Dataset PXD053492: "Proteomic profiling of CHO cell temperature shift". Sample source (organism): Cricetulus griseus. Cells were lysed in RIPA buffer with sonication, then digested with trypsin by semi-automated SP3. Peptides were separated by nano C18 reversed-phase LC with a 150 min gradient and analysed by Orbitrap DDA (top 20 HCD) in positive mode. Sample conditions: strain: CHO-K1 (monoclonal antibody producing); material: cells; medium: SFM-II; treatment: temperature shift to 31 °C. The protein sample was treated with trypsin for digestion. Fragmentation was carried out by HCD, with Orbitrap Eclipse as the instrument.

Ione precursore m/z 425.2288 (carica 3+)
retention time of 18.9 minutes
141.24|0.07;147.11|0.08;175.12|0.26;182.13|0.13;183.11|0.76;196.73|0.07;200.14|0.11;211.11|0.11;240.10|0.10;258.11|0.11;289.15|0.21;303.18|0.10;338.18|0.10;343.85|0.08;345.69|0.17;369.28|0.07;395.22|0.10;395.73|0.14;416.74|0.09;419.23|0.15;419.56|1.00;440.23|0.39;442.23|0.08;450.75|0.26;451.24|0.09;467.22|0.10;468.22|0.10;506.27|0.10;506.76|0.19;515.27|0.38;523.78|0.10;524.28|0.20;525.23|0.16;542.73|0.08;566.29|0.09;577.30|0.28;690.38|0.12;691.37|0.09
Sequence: QVEQVLHHQR - 0.99
Molecular formula: C54H88N20O16 | Share of listed intensity explained: 55% | Backbone bonds with an ion: 7 of 9 | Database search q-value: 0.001 | Species: Cricetulus griseus | Observed mass: 1272.665 Da
Annotated peaks:
| m/z | ion |
|---|---|
| 175.12 | y1 |
| 303.18 | y2 |
| 440.23 | y3 |
| 577.30 | y4 |
| 289.15 | y4++ |
| 690.38 | y5 |
| 345.69 | y5++ |
| 395.22 | y6++ |
| 523.78 | y8++ |
| 450.75 | y7-NH3++ |
| 211.11 | b2-NH3 |
| 467.22 | b4-H2O |
| 566.29 | b5-H2O |
| 200.14 | a2 |
| 419.23 | prec-H2O+++ |
| 419.56 | prec-NH3+++ |
| 240.10 | int(EQ-H2O) |
| 258.11 | int(EQ) |